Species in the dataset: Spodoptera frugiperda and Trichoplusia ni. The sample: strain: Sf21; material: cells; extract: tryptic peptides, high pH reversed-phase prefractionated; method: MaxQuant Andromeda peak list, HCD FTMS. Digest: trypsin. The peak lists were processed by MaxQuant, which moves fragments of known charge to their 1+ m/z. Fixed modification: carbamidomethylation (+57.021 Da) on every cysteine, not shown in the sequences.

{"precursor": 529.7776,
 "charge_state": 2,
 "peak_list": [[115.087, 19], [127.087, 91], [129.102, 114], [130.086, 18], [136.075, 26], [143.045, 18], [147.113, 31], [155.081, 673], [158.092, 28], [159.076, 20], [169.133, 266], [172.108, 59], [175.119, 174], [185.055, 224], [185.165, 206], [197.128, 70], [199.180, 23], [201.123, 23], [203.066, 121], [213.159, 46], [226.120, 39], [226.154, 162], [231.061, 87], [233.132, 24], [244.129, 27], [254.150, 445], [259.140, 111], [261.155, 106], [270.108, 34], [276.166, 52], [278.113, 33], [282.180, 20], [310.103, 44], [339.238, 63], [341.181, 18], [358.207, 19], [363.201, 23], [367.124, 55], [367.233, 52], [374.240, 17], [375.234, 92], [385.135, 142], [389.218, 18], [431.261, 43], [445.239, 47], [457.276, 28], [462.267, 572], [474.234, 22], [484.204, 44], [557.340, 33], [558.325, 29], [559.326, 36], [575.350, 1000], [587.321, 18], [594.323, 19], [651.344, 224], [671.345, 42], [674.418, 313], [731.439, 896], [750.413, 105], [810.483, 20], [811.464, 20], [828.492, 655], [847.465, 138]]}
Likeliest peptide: DDPGVLSVTR
Probability: 0.99
Modifications: none | Chemical formula: C44H75N13O17 | Calculated monoisotopic mass: 1057.5404 Da | Intensity explained: 74% | Bonds covered: 8 of 9 | Measured neutral mass: 1057.541 Da | Order not shown by the fragments: none
Peak annotations:
127.087	int PG-CO
155.081	int PG
158.092	y1-NH3
175.119	y1
185.165	int VL-CO
201.123	int LS
203.066	a2
213.159	int VL
231.061	b2
254.150	int PGV
259.140	y2-NH3
270.108	int DPG
276.166	y2
310.103	b3-H2O
358.207	y3-NH3
367.124	b4-H2O
367.233	int PGVL
375.234	y3
385.135	b4
445.239	y4-NH3
462.267	y4
484.204	b5
557.340	y5-H2O
558.325	y5-NH3
575.350	y5
674.418	y6
731.439	y7
810.483	y8-H2O
811.464	y8-NH3
828.492	y8